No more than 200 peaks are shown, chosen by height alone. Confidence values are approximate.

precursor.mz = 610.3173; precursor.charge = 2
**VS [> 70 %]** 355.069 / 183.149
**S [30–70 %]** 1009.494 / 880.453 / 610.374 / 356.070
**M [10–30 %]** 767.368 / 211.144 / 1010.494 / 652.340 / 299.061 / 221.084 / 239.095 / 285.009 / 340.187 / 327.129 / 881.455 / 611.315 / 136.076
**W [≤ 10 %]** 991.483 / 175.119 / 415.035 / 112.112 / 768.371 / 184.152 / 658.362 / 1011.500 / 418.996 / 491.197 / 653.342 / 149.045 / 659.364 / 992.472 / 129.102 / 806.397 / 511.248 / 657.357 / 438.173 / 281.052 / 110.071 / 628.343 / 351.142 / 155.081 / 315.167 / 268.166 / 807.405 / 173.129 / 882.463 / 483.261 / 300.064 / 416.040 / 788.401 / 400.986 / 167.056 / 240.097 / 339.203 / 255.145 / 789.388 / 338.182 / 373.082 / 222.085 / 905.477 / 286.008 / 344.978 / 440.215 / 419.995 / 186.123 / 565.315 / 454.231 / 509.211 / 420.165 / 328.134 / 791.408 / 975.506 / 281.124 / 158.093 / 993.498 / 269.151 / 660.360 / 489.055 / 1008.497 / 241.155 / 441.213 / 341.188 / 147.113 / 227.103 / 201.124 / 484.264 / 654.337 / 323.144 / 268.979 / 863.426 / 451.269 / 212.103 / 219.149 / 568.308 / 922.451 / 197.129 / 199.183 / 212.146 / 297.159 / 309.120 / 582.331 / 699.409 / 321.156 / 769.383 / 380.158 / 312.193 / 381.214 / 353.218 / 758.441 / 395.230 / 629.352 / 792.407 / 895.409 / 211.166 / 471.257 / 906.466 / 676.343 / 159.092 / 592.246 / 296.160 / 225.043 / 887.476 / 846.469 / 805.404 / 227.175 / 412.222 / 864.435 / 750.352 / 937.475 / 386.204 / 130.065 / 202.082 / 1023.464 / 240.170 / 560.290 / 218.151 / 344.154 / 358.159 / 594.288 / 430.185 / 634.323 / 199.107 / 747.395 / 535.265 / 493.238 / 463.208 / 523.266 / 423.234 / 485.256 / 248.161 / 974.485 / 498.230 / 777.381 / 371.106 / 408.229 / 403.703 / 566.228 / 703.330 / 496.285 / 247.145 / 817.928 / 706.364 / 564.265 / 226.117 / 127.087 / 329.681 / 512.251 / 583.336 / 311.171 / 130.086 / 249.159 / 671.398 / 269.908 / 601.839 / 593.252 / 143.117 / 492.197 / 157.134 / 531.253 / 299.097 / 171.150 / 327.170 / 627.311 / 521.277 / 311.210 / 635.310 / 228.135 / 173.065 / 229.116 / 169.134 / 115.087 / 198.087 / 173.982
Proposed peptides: {"(+26.02)-ALELDSNLYR": "80%"}
What each peak is:
175.12  y1
338.18  y2
451.27  y3
565.32  y4
652.34  y5
767.37  y6
880.45  y7
1009.49  y8
211.14  b2
340.19  b3
158.09  y1-NH3
321.16  y2-NH3
635.31  y5-NH3
863.43  y7-NH3
991.48  y8-H2O
992.47  y8-NH3
183.15  a2
312.19  a3
202.08  SN internal
228.14  NL internal
315.17  SNL internal
358.16  ELD internal
136.08  imm(Y)
184.15  a2+i
212.15  b2+i
341.19  b3+i
653.34  y5+i
768.37  y6+i
864.44  y7-NH3+i
881.46  y7+i
882.46  y7+2i
1010.49  y8+i
1011.50  y8+2i

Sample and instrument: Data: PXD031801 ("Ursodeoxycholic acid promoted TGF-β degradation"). The sample is from Mus musculus. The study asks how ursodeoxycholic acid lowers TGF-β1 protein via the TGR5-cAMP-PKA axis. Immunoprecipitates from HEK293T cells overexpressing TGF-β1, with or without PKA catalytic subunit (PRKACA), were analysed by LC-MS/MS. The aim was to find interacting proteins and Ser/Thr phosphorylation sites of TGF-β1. Recorded for this sample: strain: HEK293T; material: immunoprecipitate from cells. Digestion protease: trypsin. Instrument: Orbitrap Fusion Lumos (fragmentation by HCD).